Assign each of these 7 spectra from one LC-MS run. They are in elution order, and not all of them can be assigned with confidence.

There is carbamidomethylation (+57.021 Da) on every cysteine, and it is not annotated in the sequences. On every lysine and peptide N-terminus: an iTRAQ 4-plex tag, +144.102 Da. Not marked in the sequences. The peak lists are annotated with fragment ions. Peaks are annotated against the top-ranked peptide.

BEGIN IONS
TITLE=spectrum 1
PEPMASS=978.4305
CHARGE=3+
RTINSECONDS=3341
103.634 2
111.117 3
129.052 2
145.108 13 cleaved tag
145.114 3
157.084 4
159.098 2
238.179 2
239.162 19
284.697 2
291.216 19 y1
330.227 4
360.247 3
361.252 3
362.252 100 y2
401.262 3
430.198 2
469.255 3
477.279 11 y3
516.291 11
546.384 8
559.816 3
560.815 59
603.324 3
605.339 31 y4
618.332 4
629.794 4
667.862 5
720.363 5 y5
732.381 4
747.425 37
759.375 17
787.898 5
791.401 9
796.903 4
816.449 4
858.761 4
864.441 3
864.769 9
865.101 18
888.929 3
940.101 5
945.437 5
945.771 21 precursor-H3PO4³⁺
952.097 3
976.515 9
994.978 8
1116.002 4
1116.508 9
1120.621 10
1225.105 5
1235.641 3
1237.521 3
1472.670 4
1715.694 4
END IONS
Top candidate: LEDQERISEDPMECS[Phospho]LGDQDAK (prob. 80%); or LEDQERIS[Phospho]EDPMECSLGDQDAK (prob. 10%)
Source protein: M-phase inducer phosphatase 3 (Cdc25c, P48967)
Location: 206-227
Protein's organism: Mus musculus

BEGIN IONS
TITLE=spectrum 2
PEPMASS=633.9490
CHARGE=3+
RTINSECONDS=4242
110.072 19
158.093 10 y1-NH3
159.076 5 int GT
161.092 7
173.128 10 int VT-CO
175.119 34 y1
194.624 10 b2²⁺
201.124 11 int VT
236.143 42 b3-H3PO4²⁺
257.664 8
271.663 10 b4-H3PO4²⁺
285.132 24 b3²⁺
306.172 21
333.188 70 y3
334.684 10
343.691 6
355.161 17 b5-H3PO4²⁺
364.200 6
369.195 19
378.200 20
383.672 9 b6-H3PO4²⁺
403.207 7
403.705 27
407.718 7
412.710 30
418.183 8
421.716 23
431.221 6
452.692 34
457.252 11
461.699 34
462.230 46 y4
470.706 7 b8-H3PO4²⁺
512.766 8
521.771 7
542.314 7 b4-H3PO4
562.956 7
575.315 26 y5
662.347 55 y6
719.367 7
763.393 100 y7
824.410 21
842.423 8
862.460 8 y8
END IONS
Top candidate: SRT[Phospho]AS[Phospho]GSSVTSLEGTR (prob. 80%); or S[Phospho]RTAS[Phospho]GSSVTSLEGTR (prob. 10%)
Source protein: Protein NDRG1 (Ndrg1, Q62433)
Location: 326-341
Protein's organism: Mus musculus

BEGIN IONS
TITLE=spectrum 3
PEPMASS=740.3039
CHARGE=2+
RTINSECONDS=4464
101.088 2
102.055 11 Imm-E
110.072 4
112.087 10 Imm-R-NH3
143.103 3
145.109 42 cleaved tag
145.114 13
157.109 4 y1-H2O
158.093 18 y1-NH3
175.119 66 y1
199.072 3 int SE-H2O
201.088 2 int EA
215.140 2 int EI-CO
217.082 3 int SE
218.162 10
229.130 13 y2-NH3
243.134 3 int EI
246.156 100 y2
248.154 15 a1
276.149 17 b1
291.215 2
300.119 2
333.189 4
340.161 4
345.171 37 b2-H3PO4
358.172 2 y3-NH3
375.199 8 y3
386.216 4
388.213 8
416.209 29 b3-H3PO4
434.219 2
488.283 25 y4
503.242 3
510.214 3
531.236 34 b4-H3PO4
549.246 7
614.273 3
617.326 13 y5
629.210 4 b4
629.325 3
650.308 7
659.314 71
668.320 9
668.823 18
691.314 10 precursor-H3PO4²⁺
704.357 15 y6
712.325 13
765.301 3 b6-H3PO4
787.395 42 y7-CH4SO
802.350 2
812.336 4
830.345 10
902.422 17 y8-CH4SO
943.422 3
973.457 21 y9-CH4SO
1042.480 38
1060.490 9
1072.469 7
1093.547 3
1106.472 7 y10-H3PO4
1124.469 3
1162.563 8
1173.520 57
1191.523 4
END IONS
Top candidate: MS[Phospho]ADM[Oxidation]SEIEAR (prob. 99%)
Source protein: Mitogen-activated protein kinase kinase kinase 7 (Map3k7, Q62073)
Location: 388-398
Protein's organism: Mus musculus

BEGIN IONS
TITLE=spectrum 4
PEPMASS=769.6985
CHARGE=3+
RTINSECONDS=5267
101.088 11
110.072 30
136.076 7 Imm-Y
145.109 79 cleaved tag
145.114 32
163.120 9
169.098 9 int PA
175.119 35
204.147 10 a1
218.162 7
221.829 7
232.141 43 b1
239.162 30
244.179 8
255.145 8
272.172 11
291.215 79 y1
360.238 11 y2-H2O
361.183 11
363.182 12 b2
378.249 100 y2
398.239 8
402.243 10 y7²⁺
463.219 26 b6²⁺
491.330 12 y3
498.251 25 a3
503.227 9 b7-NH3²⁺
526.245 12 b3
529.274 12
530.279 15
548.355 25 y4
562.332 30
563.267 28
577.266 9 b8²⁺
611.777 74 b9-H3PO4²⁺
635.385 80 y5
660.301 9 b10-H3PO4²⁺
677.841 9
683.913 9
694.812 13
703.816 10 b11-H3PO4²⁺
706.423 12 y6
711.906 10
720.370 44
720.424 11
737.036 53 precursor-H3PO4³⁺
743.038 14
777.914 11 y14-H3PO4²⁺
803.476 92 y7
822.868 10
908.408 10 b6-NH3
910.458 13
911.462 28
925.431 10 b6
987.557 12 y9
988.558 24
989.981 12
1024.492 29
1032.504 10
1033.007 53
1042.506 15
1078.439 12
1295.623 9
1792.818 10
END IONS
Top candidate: SMYENRPMS[Phospho]PSPASGLSK (prob. 99%)
Source protein: Membrane-associated guanylate kinase, WW and PDZ domain-containing protein 1 (Magi1, Q6RHR9)
Location: 792-809
Protein's organism: Mus musculus

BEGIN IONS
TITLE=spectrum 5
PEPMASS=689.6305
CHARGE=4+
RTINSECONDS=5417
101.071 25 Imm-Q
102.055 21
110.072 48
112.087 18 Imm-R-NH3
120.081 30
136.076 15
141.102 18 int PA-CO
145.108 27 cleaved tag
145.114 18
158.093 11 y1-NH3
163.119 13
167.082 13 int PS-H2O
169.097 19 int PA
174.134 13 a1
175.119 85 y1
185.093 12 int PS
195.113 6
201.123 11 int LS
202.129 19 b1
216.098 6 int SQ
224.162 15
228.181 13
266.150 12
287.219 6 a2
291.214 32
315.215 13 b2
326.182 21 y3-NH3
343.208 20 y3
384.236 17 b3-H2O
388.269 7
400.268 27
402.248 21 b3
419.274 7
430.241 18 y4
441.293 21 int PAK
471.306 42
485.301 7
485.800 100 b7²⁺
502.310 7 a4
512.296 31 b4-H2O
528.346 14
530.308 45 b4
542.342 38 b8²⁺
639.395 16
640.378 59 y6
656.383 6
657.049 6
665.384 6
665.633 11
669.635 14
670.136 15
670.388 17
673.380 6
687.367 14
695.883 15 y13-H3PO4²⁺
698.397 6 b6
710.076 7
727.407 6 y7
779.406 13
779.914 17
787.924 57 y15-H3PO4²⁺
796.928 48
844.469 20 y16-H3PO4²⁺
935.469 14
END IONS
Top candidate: GLSQPAKLPSPAQT[Phospho]QRSPLSPAR (prob. 40%); or GLSQPAKLPSPAQTQRS[Phospho]PLSPAR (prob. 35%); or GLSQPAKLPS[Phospho]PAQTQRSPLSPAR (prob. 25%)
Source protein: MICAL-like protein 2 (Micall2, Q3TN34)
Location: 134-156
Protein's organism: Mus musculus

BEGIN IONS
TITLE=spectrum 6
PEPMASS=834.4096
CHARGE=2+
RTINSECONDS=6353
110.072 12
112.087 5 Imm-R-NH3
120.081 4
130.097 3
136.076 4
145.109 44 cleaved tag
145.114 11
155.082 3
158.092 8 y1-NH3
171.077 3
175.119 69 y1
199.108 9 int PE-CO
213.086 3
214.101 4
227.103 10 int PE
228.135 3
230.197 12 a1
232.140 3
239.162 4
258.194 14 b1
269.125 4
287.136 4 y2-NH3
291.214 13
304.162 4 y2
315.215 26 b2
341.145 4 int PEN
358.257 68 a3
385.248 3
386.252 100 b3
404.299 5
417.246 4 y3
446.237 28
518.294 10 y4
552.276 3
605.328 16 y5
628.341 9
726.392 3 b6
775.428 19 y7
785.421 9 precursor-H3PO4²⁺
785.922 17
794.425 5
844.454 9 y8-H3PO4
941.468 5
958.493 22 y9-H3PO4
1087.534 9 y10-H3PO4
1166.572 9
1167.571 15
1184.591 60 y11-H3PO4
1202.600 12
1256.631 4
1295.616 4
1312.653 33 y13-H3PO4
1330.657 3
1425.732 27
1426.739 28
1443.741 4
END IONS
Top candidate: LGAPENS[Phospho]GISTLER (prob. 99%)
Source protein: FERM, ARHGEF and pleckstrin domain-containing protein 1 (Farp1, F8VPU2)
Location: 14-27
Protein's organism: Mus musculus

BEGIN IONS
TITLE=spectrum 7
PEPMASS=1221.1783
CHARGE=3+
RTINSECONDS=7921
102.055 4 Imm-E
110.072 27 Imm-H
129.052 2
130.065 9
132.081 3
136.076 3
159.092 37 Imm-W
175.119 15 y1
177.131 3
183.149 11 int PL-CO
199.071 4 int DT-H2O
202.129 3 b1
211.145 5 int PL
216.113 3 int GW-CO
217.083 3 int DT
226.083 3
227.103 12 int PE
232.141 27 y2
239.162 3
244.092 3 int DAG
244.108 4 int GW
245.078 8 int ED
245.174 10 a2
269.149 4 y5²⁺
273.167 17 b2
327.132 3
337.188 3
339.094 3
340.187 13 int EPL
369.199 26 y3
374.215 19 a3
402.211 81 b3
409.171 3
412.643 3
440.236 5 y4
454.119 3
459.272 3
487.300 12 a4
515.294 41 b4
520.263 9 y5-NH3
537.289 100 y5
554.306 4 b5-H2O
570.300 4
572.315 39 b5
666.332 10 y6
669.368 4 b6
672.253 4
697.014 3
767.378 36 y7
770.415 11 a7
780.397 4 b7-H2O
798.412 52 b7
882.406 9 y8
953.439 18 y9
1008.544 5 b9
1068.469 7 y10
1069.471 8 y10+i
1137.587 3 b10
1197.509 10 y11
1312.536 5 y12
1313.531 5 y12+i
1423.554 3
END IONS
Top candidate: GAELGPEPLELS[Phospho]DSGDDAGWEDEDADTEPAHGR (prob. 55%); or GAELGPEPLELSDS[Phospho]GDDAGWEDEDADTEPAHGR (prob. 40%)
Source protein: Protein arginine N-methyltransferase 3 (Prmt3, Q922H1)
Location: 11-43
Protein's organism: Mus musculus

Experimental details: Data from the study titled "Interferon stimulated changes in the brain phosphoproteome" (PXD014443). Origin (species): Mus musculus. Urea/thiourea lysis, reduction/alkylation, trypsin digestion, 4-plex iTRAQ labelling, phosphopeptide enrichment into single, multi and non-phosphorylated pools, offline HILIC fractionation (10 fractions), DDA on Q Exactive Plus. Sample details: material: primary astrocytes; extract: singly phosphorylated peptides; fraction: 2. Proteolysis was carried out with trypsin.